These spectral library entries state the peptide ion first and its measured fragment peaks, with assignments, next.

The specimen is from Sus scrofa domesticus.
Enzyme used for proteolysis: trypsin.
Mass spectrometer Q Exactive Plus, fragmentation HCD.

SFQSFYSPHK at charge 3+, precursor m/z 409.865
(101.071) 7.6 <immonium Q>, (110.071) 13.5 <immonium H>, (119.049) 2.8, (120.081) 72.6 <immonium F>, (120.085) 4.0, (129.102) 15.0 <y1-H2O>, (130.086) 7.0 <y1-NH3>, (136.070) 2.5
(136.076) 57.2 <immonium Y>, (147.113) 12.6 <y1>, (156.077) 4.3, (162.091) 12.0, (165.102) 4.4, (170.092) 4.2, (171.076) 2.7, (173.128) 12.6
(175.119) 7.7, (181.097) 2.6, (187.144) 2.5, (188.103) 4.8 <int QS-CO>, (189.102) 2.4, (198.087) 5.3 <int QS-H2O>, (199.180) 4.7, (201.123) 3.1
(207.113) 100.0 <a2>, (207.122) 2.8 <int PH-CO>, (216.098) 4.5 <int QS>, (223.107) 3.2, (235.107) 9.2 <b2>, (235.119) 15.5 <int PH>, (248.161) 3.0, (253.129) 4.4
(266.161) 8.6 <y2-H2O>, (276.133) 4.0 <int FQ>, (284.171) 21.7 <y2>, (304.140) 3.2, (328.129) 2.4, (337.084) 3.6, (345.155) 3.9 <b3-H2O>, (363.165) 3.4 <b3>
(363.213) 5.0 <y3-H2O>, (381.224) 20.5 <y3>, (432.188) 2.9 <b4-H2O>, (439.763) 2.8, (450.196) 3.3 <b4>, (468.256) 14.9 <y4>, (479.230) 3.4, (482.258) 2.9
(485.210) 2.5 <int YSPH>, (488.237) 7.9 <y8-H2O 2+>, (488.731) 5.5 <y8-NH3 2+>, (554.778) 2.5, (571.357) 2.7, (577.237) 2.4, (595.299) 2.6, (613.307) 3.1 <y5-H2O>
(617.360) 5.7, (631.319) 12.6 <y5>, (713.494) 2.7, (778.383) 8.0 <y6>, (829.354) 2.4 <b7-H2O>, (865.417) 9.0 <y7>, (952.867) 3.1, (1177.896) 2.7
Match confidence: 0.99

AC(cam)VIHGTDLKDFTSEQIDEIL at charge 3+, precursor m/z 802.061
(101.071) 21.9 <immonium Q>, (102.055) 47.9 <immonium E>, (110.072) 13.9 <immonium H>, (120.081) 14.3 <immonium F>, (129.066) 8.2, (129.102) 11.1, (132.102) 63.6 <y1>, (133.043) 11.9 <immonium C(cam)>
(185.056) 16.7, (197.128) 16.8, (214.155) 8.0 <int QI-CO>, (215.139) 17.4 <int EI-CO>, (217.082) 26.8 <int TD>, (229.118) 24.3 <int DL>, (232.075) 39.9 <b2>, (240.098) 9.9 <int EQ-H2O>
(240.134) 18.5, (242.150) 8.6 <int QI>, (243.134) 12.0 <int EI>, (245.077) 92.8 <int DE>, (245.186) 65.1 <y2>, (258.108) 12.1 <int EQ>, (331.143) 53.2 <b3>, (340.150) 10.7 <int IDE-H2O>
(345.140) 22.9 <int SEQ>, (357.176) 16.6 <int QID>, (358.161) 29.5 <int IDE>, (444.227) 13.8 <b4>, (486.218) 10.0 <int EQID>, (552.926) 9.2, (553.294) 13.4 <a5>, (559.267) 9.7
(562.214) 8.3, (581.286) 46.7 <b5>, (605.798) 8.5 <b11 2+>, (638.311) 10.9 <b6>, (649.885) 11.6, (720.850) 8.9 <b13-H2O 2+>, (729.853) 13.0 <b13 2+>, (739.354) 17.0 <b7>
(764.362) 12.7 <b14-H2O 2+>, (773.372) 18.1 <b14 2+>, (828.886) 15.3 <b15-H2O 2+>, (836.376) 9.7 <b8-H2O>, (837.892) 31.8 <b15 2+>, (846.405) 31.8, (854.381) 46.4 <b8>, (883.909) 8.6
(892.917) 26.5 <b16-H2O 2+>, (901.921) 92.2 <b16 2+>, (944.460) 7.8, (949.458) 21.1 <b9-H2O>, (958.462) 27.6 <b17 2+>, (967.465) 54.3 <b9>, (984.489) 12.5, (1006.966) 9.2 <b18-H2O 2+>
(1007.465) 15.1 <b18-NH3 2+>, (1015.977) 100.0 <b18 2+>, (1066.498) 15.8, (1071.495) 12.0 <b19-H2O 2+>, (1080.499) 50.3 <b19 2+>, (1095.560) 16.7 <b10>, (1210.588) 13.3 <b11>, (1298.766) 9.3
Match confidence: 0.99

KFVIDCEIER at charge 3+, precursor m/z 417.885
(102.055) 54.1 <immonium E>, (110.072) 40.5, (112.087) 8.4 <immonium R-NH3>, (116.071) 11.1, (120.081) 24.2 <immonium F>, (129.102) 31.8, (136.076) 8.7, (158.092) 6.4 <y1-NH3>
(166.061) 16.3, (175.112) 7.7, (175.119) 100.0 <y1>, (178.134) 8.1, (183.149) 13.0, (191.048) 10.2 <int DC-CO>, (197.128) 13.9, (197.164) 5.8
(205.064) 10.6 <int CE-CO>, (209.127) 8.6 <y3 2+>, (215.139) 9.1 <int EI-CO>, (216.032) 8.3, (219.043) 7.4 <int DC>, (219.149) 5.1 <int FV-CO>, (223.155) 13.8, (226.840) 6.2
(229.118) 10.0 <int ID>, (230.667) 6.9, (233.059) 12.2 <int CE>, (234.124) 12.7, (243.134) 8.6 <int EI>, (247.144) 6.8 <int FV>, (251.150) 24.8, (258.160) 5.5 <b2-H2O>
(269.124) 11.3, (276.171) 7.4 <b2>, (286.151) 12.2 <y2-H2O>, (287.135) 14.9 <y2-NH3>, (304.161) 80.6 <y2>, (347.243) 6.6 <a3>, (357.229) 16.7 <b3-H2O>, (358.213) 5.2 <b3-NH3>
(360.705) 21.2, (361.206) 39.1, (375.239) 48.1 <b3>, (400.220) 6.1 <y3-NH3>, (435.271) 7.3, (436.274) 12.4, (460.327) 6.6 <a4>, (488.323) 34.4 <b4>
(490.265) 5.2, (528.278) 31.1 <y4-H2O>, (546.287) 26.4 <y4>, (579.289) 8.9, (582.340) 17.8, (583.343) 44.2, (603.350) 33.9 <b5>, (649.296) 31.8 <y5>
(672.368) 5.2, (706.361) 16.7 <b6>, (746.314) 5.4 <y6-H2O>, (764.322) 17.5 <y6>, (807.403) 5.8 <a7>, (817.388) 8.6 <b7-H2O>, (835.396) 9.5 <b7>, (860.434) 6.6
Match confidence: 0.99